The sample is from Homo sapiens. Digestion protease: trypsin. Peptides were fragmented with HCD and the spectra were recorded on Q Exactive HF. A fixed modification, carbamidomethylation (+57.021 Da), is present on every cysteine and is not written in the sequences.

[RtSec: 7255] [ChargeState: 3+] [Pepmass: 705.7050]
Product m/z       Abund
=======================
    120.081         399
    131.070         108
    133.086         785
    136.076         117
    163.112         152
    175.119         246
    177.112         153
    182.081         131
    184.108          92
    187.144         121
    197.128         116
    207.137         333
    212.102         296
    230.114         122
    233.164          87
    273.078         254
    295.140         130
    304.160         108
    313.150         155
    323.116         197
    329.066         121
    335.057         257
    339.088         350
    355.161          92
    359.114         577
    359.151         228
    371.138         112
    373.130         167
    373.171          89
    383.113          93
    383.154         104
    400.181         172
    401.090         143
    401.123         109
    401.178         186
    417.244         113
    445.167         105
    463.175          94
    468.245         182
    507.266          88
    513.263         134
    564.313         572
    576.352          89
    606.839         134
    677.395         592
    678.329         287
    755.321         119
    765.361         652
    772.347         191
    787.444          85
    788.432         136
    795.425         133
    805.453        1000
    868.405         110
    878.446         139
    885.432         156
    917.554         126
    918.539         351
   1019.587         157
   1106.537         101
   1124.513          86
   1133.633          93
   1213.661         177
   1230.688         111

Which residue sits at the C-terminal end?
Residue: arginine (R).

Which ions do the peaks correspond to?
175.119 = y(1); 304.160 = y(2); 417.244 = y(3); 564.313 = y(4); 677.395 = y(5); 805.453 = y(6); 918.539 = y(7); 1019.587 = y(8); 1133.633 = y(9); 1230.688 = y(10); 400.181 = b(4); 513.263 = b(5); 772.347 = b(8); 885.432 = b(9); 787.444 = y(6)-H2O; 788.432 = y(6)-NH3; 1213.661 = y(10)-NH3; 606.839 = y(10)-H2O++; 383.154 = b(4)-NH3; 755.321 = b(8)-NH3; 868.405 = b(9)-NH3; 295.140 = internal PNT-H2O; 313.150 = internal PNT; 373.171 = internal LGSD; 120.081 = immonium F

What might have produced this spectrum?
{"LGDNLGSDLPNTLQIFLER": "99%"}

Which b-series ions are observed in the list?
b4, b5, b8 and b9.

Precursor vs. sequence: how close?
The theoretical value, m/z 705.7075, yields a relative error of -3.6 ppm.

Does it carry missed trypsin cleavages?
There are none.